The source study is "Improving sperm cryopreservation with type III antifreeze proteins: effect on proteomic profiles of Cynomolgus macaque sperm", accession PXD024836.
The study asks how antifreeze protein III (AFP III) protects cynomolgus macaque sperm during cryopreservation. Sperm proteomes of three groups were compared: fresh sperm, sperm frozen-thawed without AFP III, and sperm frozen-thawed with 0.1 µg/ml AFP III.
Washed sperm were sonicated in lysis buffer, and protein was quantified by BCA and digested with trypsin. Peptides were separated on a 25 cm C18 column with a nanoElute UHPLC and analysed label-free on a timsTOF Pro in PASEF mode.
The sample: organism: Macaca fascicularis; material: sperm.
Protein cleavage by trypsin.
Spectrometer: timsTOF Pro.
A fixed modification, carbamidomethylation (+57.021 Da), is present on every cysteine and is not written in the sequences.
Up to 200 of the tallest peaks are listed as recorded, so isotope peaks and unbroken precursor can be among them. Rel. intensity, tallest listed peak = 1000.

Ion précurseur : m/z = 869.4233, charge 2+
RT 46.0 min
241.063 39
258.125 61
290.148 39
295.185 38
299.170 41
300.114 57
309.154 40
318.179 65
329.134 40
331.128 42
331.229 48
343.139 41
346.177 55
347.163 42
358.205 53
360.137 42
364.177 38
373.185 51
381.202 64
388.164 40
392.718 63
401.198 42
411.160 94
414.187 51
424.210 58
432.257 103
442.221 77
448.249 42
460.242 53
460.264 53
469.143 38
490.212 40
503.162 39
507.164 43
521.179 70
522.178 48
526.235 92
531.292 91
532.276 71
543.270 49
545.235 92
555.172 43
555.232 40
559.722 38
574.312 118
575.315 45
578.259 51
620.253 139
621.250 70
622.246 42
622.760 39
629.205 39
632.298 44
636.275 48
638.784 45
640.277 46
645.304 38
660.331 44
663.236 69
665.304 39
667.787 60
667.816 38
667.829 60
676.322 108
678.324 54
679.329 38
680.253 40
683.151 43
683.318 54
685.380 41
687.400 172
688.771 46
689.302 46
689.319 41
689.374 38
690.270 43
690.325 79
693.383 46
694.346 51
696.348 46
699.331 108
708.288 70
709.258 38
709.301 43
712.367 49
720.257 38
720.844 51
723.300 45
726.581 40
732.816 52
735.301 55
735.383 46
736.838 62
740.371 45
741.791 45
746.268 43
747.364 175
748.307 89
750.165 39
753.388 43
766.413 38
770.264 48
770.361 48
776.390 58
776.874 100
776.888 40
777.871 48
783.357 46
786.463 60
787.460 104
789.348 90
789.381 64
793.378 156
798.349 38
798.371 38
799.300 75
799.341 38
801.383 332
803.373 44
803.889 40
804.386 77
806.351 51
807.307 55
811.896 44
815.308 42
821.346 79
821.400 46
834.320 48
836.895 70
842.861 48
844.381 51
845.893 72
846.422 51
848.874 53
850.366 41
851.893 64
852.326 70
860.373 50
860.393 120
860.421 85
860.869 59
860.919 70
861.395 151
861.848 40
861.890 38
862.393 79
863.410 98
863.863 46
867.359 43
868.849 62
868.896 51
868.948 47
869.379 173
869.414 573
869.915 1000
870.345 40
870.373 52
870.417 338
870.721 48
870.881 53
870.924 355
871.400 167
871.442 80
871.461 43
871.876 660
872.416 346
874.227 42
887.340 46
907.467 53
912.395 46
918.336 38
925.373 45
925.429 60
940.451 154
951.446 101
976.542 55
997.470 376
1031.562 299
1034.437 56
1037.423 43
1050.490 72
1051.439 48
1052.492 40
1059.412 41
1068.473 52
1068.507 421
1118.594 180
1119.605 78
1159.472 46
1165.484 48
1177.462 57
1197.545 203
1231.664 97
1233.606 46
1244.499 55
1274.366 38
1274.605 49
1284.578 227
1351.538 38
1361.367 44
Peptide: VSCCLSGTSVINELAK
Confidence in the match: high
Elemental formula: C71H124N20O26S2 | Explained intensity: 24% | Backbone bonds with an ion: 9 of 15 | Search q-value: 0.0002 | Residues the ladder does not order: V1-C3, G7-S9, L14-K16
Peak annotations:
ion	m/z
precursor 2+ 13C	869.915
precursor 2+	869.414
precursor 2+ 13C3	870.924
precursor 2+ 13C2	870.417
y(10)	1031.562
y(11)	1118.594
y(6)	687.400
b(5)	620.253
y(5)	574.312
y(12)	1231.664
precursor-H2O 2+	860.421
y(11) 13C	1119.605
precursor-H2O 2+ 13C	860.919
y(7)	786.463
y(4)	460.264
y(3)	331.229
b(10)	1051.439
y(13) 2+	696.348
y(5) 13C	575.315
b(4)	507.164